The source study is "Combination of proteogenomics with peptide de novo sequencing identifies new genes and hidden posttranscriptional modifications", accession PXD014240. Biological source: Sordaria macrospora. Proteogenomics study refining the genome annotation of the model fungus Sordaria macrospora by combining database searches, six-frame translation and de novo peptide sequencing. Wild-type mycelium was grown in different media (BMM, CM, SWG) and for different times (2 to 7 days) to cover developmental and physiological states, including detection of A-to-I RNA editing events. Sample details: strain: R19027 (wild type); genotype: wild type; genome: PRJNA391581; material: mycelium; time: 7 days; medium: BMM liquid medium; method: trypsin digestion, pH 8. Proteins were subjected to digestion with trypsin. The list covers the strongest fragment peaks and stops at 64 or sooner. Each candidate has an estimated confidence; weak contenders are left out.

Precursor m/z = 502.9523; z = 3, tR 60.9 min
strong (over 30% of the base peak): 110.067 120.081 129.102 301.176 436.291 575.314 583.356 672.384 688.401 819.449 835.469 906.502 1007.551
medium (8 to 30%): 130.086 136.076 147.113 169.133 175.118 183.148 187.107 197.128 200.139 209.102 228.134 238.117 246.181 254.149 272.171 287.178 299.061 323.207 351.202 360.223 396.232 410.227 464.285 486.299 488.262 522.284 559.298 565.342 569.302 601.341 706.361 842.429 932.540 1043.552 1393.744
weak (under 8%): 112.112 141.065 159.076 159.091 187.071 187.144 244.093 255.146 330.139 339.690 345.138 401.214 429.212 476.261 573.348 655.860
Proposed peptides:
- [Delta:H(2)C(2)]-LGGPIHAFIAGSNVK	very likely
Modifications: an acetaldehyde adduct on the N-terminus
Precursor mass error: -0.2 ppm
Cleavages seen: 11 of 14
Residues the ladder does not order: L1-G2, A10-S12
Assignments:
672.384 → b7
301.176 → b6^2+
575.314 → y6
906.502 → y9
436.291 → a5
835.469 → y8
688.401 → y7
120.081 → imm F
819.449 → b8
129.102 → y1-18
147.113 → y1
169.133 → a2
323.207 → a4
351.202 → b4
197.128 → b2
1043.552 → y10
932.540 → b9
254.149 → b3
522.284 → y10^2+
130.086 → y1-17
601.341 → b6
464.285 → b5
410.227 → b8^2+
360.223 → y3
246.181 → y2
209.102 → int HA
112.112 → a1
655.860 → y13^2+
573.348 → a6
330.139 → int AGSN